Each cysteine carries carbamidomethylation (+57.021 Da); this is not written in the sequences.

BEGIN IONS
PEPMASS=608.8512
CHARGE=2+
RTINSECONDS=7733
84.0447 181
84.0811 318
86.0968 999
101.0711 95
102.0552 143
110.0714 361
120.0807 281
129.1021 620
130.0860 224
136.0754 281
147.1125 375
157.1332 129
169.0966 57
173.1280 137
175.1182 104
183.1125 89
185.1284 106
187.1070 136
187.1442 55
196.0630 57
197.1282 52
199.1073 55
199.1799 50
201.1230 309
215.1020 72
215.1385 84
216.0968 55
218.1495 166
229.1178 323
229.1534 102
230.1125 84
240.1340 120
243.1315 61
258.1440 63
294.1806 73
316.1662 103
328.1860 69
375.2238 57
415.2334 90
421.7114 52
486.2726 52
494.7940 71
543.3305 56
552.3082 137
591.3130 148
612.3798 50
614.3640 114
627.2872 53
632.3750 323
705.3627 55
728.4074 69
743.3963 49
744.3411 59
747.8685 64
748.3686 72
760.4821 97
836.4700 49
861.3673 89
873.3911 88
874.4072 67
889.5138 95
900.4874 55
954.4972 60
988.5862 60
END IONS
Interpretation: IDVEKPFAVAK
How sure: 0.99
Modified residues: none
Calculated monoisotopic mass: 1215.6863 Da
Mass error: +1.3 ppm
Matched intensity: 61%
Cleavages seen: 7 of 10
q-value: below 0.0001
Source protein: Peptidyl-prolyl cis-trans isomerase (ppib, Q6PBW4)
Location: 205-215
Species: Danio rerio
Order not fixed by the main ion series: E4-K5, P6-A8
Peak labels:
| m/z | ion |
|---|---|
| 147.1125 | y1 |
| 218.1495 | y2 |
| 632.3750 | y6 |
| 889.5138 | y8 |
| 988.5862 | y9 |
| 494.7940 | y9^2 |
| 552.3082 | y10^2 |
| 229.1178 | b2 |
| 328.1860 | b3 |
| 900.4874 | b8 |
| 129.1021 | y1-H2O |
| 130.0860 | y1-NH3 |
| 201.1230 | a2 |
| 187.1070 | int DV-CO |
| 215.1020 | int DV |
| 240.1340 | int EK-H2O |
| 258.1440 | int EK |
| 316.1662 | int PFA |
| 415.2334 | int PFAV |
| 486.2726 | int PFAVA |
| 84.0447 | imm. E-H2O |
| 84.0811 | imm. K-NH3 |
| 86.0968 | imm. L/I |
| 102.0552 | imm. E |
| 120.0807 | imm. F |

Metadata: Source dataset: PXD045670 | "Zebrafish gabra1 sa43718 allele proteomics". Biological source: Danio rerio. Experimental condition: material: whole brain homogenate. Cleavage enzyme: trypsin. The measurements were made on Q Exactive.